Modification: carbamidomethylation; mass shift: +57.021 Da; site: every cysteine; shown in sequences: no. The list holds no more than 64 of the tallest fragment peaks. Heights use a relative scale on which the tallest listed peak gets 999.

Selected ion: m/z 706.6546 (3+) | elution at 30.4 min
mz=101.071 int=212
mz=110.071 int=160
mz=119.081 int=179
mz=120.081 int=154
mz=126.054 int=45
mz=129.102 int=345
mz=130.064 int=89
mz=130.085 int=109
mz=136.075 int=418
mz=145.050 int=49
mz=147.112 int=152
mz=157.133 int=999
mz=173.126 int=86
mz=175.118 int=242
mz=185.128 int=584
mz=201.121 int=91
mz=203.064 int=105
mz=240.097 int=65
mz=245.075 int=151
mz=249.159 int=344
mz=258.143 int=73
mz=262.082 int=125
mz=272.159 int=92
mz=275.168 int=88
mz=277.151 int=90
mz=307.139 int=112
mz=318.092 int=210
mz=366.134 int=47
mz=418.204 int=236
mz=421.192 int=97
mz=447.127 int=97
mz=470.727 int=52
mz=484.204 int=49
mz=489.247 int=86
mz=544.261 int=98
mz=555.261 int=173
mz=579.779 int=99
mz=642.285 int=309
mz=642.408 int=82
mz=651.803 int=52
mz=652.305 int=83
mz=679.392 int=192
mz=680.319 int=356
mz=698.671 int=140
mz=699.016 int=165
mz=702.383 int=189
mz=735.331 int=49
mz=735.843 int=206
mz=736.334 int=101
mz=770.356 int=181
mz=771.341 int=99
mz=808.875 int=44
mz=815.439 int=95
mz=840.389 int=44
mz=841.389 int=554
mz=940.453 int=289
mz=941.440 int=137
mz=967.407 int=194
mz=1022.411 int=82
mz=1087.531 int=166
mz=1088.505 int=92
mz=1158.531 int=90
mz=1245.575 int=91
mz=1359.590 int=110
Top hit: ALSDDEQGGSAFVAQSHGAN(deam)R - near certain
Calculated monoisotopic mass: 2116.9410 Da
Precursor mass error: +0.5 ppm
Protein: Probable E3 ubiquitin-protein ligase TRIML1 (TRIML1, Q8N9V2)
Location: 104-124
Measured neutral mass: 2116.942 Da
Order not fixed by the main ion series: A1-L2, E6-Q7, G18-N20
Explained peaks: y1+ = 175.118, y4+ = 418.204, y5+ = 555.261, y6+ = 642.285, y7+ = 770.356, y8+ = 841.389, y8++ = 421.192, y9+ = 940.453, y9++ = 470.727, y10+ = 1087.531, y10++ = 544.261, y11++ = 579.779, y12+ = 1245.575, y13++ = 651.803, y14++ = 680.319, y16++ = 808.875, y19++ = 967.407, b2+ = 185.128, b3+ = 272.159, y15-H2O++ = 735.331, y15-NH3++ = 735.843, b5-H2O+ = 484.204, a2+ = 157.133, internal LS-CO = 173.126, internal LS = 201.121, internal SD = 203.064, internal DE = 245.075, internal SDD = 318.092, Q immonium = 101.071, H immonium = 110.071, F immonium = 120.081

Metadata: Taxon: Homo sapiens. Experimental condition: material: ejaculated spermatozoa. The digest was prepared with trypsin. Fragmented using HCD.